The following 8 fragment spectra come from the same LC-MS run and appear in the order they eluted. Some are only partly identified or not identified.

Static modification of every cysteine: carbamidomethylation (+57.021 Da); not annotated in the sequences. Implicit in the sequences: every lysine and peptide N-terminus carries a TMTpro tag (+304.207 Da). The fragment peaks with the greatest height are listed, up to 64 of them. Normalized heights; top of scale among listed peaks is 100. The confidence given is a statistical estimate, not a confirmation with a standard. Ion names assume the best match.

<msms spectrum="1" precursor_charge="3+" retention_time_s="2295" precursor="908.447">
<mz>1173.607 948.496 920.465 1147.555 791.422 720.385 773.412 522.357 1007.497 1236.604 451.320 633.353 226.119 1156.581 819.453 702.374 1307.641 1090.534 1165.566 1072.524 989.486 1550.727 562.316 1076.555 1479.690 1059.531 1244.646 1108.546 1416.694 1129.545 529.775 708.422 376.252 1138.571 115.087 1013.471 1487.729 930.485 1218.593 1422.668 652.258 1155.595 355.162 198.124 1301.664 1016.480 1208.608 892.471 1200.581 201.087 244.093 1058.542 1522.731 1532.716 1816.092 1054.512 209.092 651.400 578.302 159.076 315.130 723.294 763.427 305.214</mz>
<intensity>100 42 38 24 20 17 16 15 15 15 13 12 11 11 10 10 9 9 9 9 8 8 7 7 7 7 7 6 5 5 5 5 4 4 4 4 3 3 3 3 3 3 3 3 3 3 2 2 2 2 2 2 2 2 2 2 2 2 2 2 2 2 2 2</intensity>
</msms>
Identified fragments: 451.320 y1 +K, 522.357 y2 +A, 651.400 y3 +E, 708.422 y4 +G, 819.453 y5 +E(-h2o), 948.496 y6 +E, 1076.555 y7 +Q, 1173.607 y8 +P, 1244.646 y9 +A, 1301.664 y10 +G, 1416.694 y11 +D, 1487.729 y12 +A, 376.252 b1 +A, 562.316 b3 +GE, 633.353 b4 +A, 720.385 b5 +S, 791.422 b6 +A, 920.465 b7 +E, 1007.497 b8 +S, 1108.546 b9 +T, 1165.566 b10 +G, 1236.604 b11 +A, 1307.641 b12 +A, 1422.668 b13 +D, 1479.690 b14 +G, 1550.727 b15 +A, 930.485 y6-H2O, 1058.542 y7-H2O, 1059.531 y7-NH3, 529.775 y7-H2O++, 1155.595 y8-H2O, 1156.581 y8-NH3, 578.302 y8-H2O++, 702.374 b5-H2O, 773.412 b6-H2O, 989.486 b8-H2O, 1090.534 b9-H2O, 1147.555 b10-H2O, 1218.593 b11-H2O, 1532.716 b15-H2O, 763.427 a6, 892.471 a7, 1208.608 a11, 1522.731 a15, 159.076 internal AS, 198.124 internal PQ-CO, 201.087 internal EA, 226.119 internal PQ, 244.093 internal ADG, 315.130 internal GAAD, 355.162 internal PQE, 652.258 internal PQEE(-h2o)GE, 305.214 tag ion
Peptide: AGEASAESTGAADGAPQEE(-h2o)GEAK, probability 75% or AGEASAESTGAADGAPQE(-h2o)EGEAK, probability 15%
Too few site-determining ions to place the modification firmly.
Organism: Rattus norvegicus

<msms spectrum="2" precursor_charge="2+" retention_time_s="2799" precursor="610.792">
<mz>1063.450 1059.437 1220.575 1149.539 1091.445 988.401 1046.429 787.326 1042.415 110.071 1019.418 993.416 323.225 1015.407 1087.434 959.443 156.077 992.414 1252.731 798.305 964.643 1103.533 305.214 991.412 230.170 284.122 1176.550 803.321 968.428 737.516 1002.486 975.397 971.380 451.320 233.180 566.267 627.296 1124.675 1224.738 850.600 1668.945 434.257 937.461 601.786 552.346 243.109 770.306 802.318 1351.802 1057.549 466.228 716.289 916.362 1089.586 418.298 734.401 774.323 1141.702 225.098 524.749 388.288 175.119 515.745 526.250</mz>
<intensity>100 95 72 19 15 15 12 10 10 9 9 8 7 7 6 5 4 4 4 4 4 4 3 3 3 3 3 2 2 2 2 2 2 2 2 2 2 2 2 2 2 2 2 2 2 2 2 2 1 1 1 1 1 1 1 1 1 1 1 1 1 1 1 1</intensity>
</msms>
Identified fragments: 526.250 y5, 627.296 y6 +T, 787.326 y7 +C, 434.257 b1 +E, 959.443 b5, 601.786 prec-H2O++, 1220.575 prec, 305.214 tag ion
Peptide: ECTIEATA, carrying a sodium ion in place of a proton (+21.982 Da) at an undetermined site, probability 40% or something else, probability 60%

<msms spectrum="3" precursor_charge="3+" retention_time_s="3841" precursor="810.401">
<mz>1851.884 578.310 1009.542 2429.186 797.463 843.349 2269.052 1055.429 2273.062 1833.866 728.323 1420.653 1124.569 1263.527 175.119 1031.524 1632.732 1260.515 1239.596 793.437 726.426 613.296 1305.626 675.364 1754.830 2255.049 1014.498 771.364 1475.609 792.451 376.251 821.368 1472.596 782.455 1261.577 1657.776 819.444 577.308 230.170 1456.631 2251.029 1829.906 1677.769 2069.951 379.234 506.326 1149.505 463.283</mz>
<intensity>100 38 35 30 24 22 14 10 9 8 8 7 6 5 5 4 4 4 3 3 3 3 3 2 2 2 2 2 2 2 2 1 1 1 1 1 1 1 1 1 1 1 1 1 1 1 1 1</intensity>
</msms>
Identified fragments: 175.119 y1 +R, 726.426 y7, 797.463 y8 +A, 1009.542 y10 +PD, 1124.569 y11 +D, 1239.596 y12 +D, 1657.776 y16, 1754.830 y17 +P, 1851.884 y18 +P, 376.251 b1 +A, 463.283 b2 +S, 578.310 b3 +D, 675.364 b4 +P, 1305.626 b10, 1420.653 b11 +D, 1632.732 b13 +PD, 1456.631 y14-NH3, 728.323 y14-H2O++, 1833.866 y18-H2O, 2429.186 prec, 379.234 internal PPLA, 613.296 internal PPLAPD(na)
Peptide: ASDPPLAPDDDPDAPAAQLAR with a sodium ion in place of a proton (+21.982 Da); the site is not settled, probability 90%
Organism: Rattus norvegicus

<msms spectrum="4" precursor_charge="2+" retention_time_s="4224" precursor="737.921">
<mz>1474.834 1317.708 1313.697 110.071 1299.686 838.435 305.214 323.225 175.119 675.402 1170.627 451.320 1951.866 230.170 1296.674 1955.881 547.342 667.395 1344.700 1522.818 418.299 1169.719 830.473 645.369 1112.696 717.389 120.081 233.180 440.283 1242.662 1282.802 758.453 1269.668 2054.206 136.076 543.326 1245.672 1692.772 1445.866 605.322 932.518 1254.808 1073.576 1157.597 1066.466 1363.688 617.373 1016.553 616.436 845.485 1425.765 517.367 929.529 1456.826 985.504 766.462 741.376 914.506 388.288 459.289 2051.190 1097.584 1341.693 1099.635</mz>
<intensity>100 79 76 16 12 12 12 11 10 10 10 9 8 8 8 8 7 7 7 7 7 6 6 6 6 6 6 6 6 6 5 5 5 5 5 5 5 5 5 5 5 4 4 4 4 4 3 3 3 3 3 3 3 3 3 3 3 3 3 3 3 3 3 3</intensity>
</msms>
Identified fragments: 175.119 y1 +R, 543.326 y5, 717.389 y7 +SS, 830.473 y8 +L, 1016.553 y9 +W, 1073.576 y10 +G, 459.289 b2 +PG, 645.369 b3 +W, 758.453 b4 +L, 845.485 b5 +S, 932.518 b6 +S, 914.506 b6-H2O, 617.373 a3, 1474.834 prec, 305.214 tag ion
Peptide: PGWLSSPTLGR, probability 90%
Cleavages seen: 7 of 10

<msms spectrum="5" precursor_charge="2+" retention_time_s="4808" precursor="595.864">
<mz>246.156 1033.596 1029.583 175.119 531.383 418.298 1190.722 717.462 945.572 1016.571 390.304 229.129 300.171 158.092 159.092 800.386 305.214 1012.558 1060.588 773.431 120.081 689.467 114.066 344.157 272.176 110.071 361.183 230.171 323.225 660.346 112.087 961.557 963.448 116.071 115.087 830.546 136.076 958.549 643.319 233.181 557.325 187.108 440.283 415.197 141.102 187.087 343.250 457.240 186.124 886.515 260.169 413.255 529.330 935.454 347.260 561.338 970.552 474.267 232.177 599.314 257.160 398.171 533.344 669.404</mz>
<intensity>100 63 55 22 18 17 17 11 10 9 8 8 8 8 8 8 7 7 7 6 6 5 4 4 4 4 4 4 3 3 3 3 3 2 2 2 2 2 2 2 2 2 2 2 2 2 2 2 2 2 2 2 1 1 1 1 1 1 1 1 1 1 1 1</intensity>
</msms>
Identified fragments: 175.119 y1 +R, 246.156 y2 +A, 361.183 y3 +D, 474.267 y4 +I, 660.346 y5 +W, 773.431 y6 +L, 418.298 b1 +I, 531.383 b2 +L, 717.462 b3 +W, 830.546 b4 +I, 945.572 b5 +D, 158.092 y1-NH3, 229.129 y2-NH3, 344.157 y3-NH3, 457.240 y4-NH3, 643.319 y5-NH3, 390.304 a1, 689.467 a3, 1190.722 prec, 272.176 internal LW-CO, 300.171 internal LW, 413.255 internal LWI, 415.197 internal WID, 112.087 imm. R-NH3, 159.092 imm. W, 305.214 tag ion
Peptide: ILWIDAR, probability 99%
Cleavages seen: 6 of 6
Organism: Rattus norvegicus

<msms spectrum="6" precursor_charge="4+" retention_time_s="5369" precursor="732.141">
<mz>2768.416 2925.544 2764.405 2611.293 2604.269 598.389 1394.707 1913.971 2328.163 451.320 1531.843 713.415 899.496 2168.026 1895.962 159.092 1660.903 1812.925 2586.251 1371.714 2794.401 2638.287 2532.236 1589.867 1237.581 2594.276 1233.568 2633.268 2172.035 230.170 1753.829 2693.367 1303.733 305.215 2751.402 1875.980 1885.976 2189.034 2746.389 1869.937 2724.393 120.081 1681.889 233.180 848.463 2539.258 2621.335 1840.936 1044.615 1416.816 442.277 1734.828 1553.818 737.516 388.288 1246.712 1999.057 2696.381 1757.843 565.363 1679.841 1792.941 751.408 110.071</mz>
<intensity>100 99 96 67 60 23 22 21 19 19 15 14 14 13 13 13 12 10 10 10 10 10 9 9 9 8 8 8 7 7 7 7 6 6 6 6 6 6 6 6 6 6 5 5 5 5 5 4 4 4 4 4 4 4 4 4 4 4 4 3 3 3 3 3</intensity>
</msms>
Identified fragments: 451.320 y1 +K, 598.389 y2 +F, 713.415 y3 +D, 899.496 y4 +W, 1679.841 y12, 2189.034 y16, 737.516 b1 +K, 1044.615 b3 +FC, 1246.712 b5 +TT, 1303.733 b6 +G, 1416.816 b7 +I, 1553.818 b8 +D(na), 1681.889 b10 +GA, 1812.925 b11 +M, 1913.971 b12 +T, 2328.163 b15 +IWD, 1895.962 b12-H2O, 1885.976 a12, 2925.544 prec, 120.081 imm. F, 159.092 imm. W, 305.215 tag ion
Peptide: KFCTTGIDGAMTIWDFK and a sodium ion in place of a proton (+21.982 Da), position not fixed by the fragments, probability 90%
Organism: Rattus norvegicus

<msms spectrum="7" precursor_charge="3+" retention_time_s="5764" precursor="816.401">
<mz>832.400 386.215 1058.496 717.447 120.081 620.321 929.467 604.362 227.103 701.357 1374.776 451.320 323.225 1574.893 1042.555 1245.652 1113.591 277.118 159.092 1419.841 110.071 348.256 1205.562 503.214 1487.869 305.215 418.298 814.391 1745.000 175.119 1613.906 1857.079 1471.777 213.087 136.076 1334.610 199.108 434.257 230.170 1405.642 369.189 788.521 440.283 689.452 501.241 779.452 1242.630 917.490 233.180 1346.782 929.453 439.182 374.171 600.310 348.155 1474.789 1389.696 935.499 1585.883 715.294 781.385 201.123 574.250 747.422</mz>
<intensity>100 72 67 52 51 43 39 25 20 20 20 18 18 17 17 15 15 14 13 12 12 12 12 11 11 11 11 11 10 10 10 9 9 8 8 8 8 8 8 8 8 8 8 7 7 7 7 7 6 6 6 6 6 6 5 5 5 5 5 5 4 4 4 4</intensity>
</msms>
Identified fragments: 175.119 y1 +R, 386.215 y3 +PN, 501.241 y4 +D, 600.310 y5 +V, 701.357 y6 +T, 929.467 y8 +LD, 1042.555 y9 +I, 1113.591 y10 +A, 1242.630 y11 +E, 1389.696 y12 +F, 434.257 b1 +E, 620.321 b3 +GE, 832.400 b5 +PD, 929.453 b6 +P, 1058.496 b7 +E, 1205.562 b8 +F, 1334.610 b9 +E, 1405.642 b10 +A, 369.189 y3-NH3, 814.391 b5-H2O, 199.108 internal EP-CO, 201.123 internal TV, 213.087 internal PD, 227.103 internal EP, 277.118 internal EF, 348.155 internal FEA, 374.171 internal PEF, 439.182 internal EPDP, 503.214 internal PEFE, 574.250 internal PEFEA, 715.294 internal PDPEFE, 120.081 imm. F, 305.215 tag ion
Peptide: EGEPDPEFEAILDTVDPNR, probability 99%
Cleavages seen: 14 of 18

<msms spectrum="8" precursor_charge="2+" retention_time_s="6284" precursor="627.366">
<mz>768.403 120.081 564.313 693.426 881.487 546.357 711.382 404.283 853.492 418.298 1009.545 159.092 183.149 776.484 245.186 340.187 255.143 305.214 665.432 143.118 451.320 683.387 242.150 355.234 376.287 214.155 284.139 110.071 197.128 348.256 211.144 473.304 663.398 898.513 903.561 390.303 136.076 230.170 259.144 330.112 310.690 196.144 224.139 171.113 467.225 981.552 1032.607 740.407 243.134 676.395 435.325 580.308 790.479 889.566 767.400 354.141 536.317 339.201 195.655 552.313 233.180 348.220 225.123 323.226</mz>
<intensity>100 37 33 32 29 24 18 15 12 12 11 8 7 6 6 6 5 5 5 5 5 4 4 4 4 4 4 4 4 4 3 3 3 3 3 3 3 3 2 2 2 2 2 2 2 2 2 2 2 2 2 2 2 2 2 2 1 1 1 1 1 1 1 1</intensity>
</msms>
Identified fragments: 245.186 y2 +LL, 404.283 b1 +V, 564.313 b2 +C, 711.382 b3 +F, 768.403 b4 +G, 881.487 b5 +I, 1009.545 b6 +Q, 355.234 y3-H2O, 376.287 a1, 536.317 a2, 683.387 a3, 740.407 a4, 853.492 a5, 981.552 a6, 143.118 internal GI-CO, 171.113 internal GI, 214.155 internal IQ-CO, 242.150 internal IQ, 120.081 imm. F, 305.214 tag ion
Peptide: VCFGIQLL, probability 98%
Cleavages seen: 6 of 7
Organism: Rattus norvegicus

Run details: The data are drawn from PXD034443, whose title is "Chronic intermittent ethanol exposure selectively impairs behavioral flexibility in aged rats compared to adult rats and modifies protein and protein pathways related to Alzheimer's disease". Source organism: Rattus norvegicus. The sample: material: hippocampus; time: aged (70 weeks old at start); tmt mix: ethanol gavage and water gavage rats; fraction: 5. Digestion: trypsin. Measurements were performed with Q Exactive HF as the instrument.